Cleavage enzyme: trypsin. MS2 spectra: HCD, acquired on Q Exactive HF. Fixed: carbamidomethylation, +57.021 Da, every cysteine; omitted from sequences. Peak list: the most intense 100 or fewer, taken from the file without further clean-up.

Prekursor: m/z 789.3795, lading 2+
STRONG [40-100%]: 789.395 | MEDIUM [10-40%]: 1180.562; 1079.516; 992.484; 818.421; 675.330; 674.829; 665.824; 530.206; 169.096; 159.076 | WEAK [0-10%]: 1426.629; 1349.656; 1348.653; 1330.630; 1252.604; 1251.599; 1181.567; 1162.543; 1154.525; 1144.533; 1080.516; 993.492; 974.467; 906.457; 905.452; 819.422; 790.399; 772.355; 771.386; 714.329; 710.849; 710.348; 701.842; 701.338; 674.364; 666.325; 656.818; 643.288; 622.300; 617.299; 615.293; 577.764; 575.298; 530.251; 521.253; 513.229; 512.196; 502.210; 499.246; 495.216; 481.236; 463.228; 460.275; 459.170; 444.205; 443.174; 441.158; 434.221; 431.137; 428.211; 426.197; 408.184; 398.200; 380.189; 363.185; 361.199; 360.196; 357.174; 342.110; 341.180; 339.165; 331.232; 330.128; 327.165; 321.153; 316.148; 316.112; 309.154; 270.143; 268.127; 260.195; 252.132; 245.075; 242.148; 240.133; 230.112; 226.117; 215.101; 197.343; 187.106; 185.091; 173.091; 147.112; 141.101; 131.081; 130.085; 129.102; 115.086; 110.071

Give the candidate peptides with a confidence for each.
SAAPATSSSPVTSASEK (prob. 0.99)

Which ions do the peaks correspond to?
147.112 [y1], 363.185 [y3], 434.221 [y4], 521.253 [y5], 622.300 [y6], 818.421 [y8], 905.452 [y9], 992.484 [y10], 1079.516 [y11], 1180.562 [y12], 1251.599 [y13], 1348.653 [y14], 674.829 [y14²⁺], 710.348 [y15²⁺], 159.076 [b2], 230.112 [b3], 327.165 [b4], 398.200 [b5], 499.246 [b6], 1144.533 [b13], 129.102 [y1-H2O], 130.085 [y1-NH3], 974.467 [y10-H2O], 1162.543 [y12-H2O], 617.299 [y13-H2O²⁺], 1330.630 [y14-H2O], 665.824 [y14-H2O²⁺], 701.338 [y15-H2O²⁺], 309.154 [b4-H2O], 380.189 [b5-H2O], 481.236 [b6-H2O], 131.081 [a2], 141.101 [internal-AP-CO], 169.096 [internal-AP], 173.091 [internal-AT], 185.091 [internal-SP], 240.133 [internal-AAP], 252.132 [internal-PAT-H2O], 270.143 [internal-PAT], 341.180 [internal-APAT], 357.174 [internal-PATS], 444.205 [internal-PATSS], 666.325 [y14-H2O²⁺ iso1], 675.330 [y14²⁺ iso1], 701.842 [y15-H2O²⁺ iso1], 710.849 [y15²⁺ iso1], 819.422 [y8 iso1], 906.457 [y9 iso1], 993.492 [y10 iso1], 1080.516 [y11 iso1], 1181.567 [y12 iso1], 1252.604 [y13 iso1], 1349.656 [y14 iso1]

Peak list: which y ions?
y1, y3, y4, y5, y6, y8, y9, y10, y11, y12, y13, y14 and y15.

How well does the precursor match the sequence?
The theoretical m/z is 789.3863, which gives an error of -8.6 ppm.

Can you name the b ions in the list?
b2, b3, b4, b5, b6 and b13.